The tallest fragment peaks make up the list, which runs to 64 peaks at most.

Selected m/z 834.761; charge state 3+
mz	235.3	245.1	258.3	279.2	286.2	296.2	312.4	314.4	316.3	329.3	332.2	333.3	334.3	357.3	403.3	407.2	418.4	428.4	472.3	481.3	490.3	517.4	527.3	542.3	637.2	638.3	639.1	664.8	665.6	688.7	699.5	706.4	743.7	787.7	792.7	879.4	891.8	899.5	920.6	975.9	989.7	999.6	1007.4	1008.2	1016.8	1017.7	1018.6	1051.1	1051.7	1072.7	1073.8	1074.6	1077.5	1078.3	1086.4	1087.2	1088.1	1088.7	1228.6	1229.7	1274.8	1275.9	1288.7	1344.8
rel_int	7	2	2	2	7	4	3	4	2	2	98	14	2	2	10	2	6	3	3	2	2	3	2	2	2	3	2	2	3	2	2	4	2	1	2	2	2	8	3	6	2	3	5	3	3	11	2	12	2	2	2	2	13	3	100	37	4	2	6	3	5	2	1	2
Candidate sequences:
- [iTRAQ8plex]-LVFPERIDPNPVDSESAPSE (99%)
Modified residues: an iTRAQ 8-plex tag on the N-terminus | Intensity explained: 60%
Peak assignments: 235.3 (y2), 332.2 (y3), 403.3 (y4), 418.4 (b1), 472.3 (y5-H2O), 517.4 (b2), 706.4 (y7), 999.6 (y10-H2O), 1017.7 (y10), 1018.6 (y10 iso1), 1077.5 (b17-H2O²⁺ or b17-NH3²⁺), 1086.4 (b17²⁺), 1228.6 (y12), 1229.7 (y12 iso1), 1274.8 (b8), 1275.9 (b8 iso1)

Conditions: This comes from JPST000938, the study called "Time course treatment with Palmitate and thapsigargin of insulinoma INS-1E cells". Sample from Rattus rattus. Sample details: material: INS-1E insulinoma cells; strain: INS-1E. For digestion, trypsin was used. Spectra were acquired by CID fragmentation; the instrument was LTQ Orbitrap Velos. Expect fragment mass errors of up to 0.5 m/z.